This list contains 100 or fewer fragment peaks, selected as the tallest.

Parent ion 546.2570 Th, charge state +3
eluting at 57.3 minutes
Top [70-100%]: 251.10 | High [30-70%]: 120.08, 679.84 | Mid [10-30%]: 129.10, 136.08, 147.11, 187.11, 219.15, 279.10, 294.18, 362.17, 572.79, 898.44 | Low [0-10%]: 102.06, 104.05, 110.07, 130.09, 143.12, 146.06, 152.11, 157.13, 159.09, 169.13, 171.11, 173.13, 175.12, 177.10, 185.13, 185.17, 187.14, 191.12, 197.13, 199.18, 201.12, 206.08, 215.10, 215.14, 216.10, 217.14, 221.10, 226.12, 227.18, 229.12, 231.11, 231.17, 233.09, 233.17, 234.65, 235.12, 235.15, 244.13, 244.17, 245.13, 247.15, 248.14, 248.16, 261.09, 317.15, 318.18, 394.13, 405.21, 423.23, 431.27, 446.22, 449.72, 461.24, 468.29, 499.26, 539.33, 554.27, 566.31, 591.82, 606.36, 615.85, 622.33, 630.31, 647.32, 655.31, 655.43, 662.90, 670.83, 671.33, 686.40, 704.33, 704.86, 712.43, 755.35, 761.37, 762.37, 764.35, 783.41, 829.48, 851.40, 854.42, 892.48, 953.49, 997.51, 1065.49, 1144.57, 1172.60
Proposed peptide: DYDVFVDKTMEFK [confident]
Modifications: none | Molecular formula: C75H109N15O24S | Calculated mass: 1635.7491 Da | Cleavages seen: 12 of 12 | Precursor neutral mass: 1635.749 Da
Peak assignments: 102.06 -> imm(E); 104.05 -> imm(M); 120.08 -> imm(F); 129.10 -> y1-H2O; 130.09 -> y1-NH3; 136.08 -> imm(Y); 147.11 -> y1; 187.11 -> internal DV-CO; 215.10 -> internal DV; 219.15 -> internal VF-CO; 244.13 -> internal DK; 247.15 -> internal VF; 251.10 -> a2; 261.09 -> b2-H2O; 279.10 -> b2; 294.18 -> y2; 362.17 -> internal DVF; 394.13 -> b3; 405.21 -> y3-H2O; 423.23 -> y3; 449.72 -> y7 2+; 461.24 -> internal DVFV; 499.26 -> y8 2+; 554.27 -> y4; 572.79 -> y9 2+; 622.33 -> y10 2+; 655.31 -> y5; 670.83 -> y11-H2O 2+; 671.33 -> y11-H2O 2+ isotope; 679.84 -> y11 2+; 761.37 -> y12 2+; 783.41 -> y6; 898.44 -> y7; 997.51 -> y8; 1065.49 -> b9-H2O; 1144.57 -> y9

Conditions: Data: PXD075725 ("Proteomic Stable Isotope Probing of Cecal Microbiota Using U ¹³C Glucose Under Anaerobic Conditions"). Proteins extracted from anaerobic cultures, FASP trypsin digestion (30 kDa filters), desalted; 1 µg peptides on XSelect CSH C18 nanoLC, 90 min gradient, Orbitrap Fusion DDA, HCD MS2 at 30,000 resolution, 5 m/z isolation window. The proteins had been digested by trypsin. Acquisition details: instrument Orbitrap Fusion Lumos, fragmentation HCD.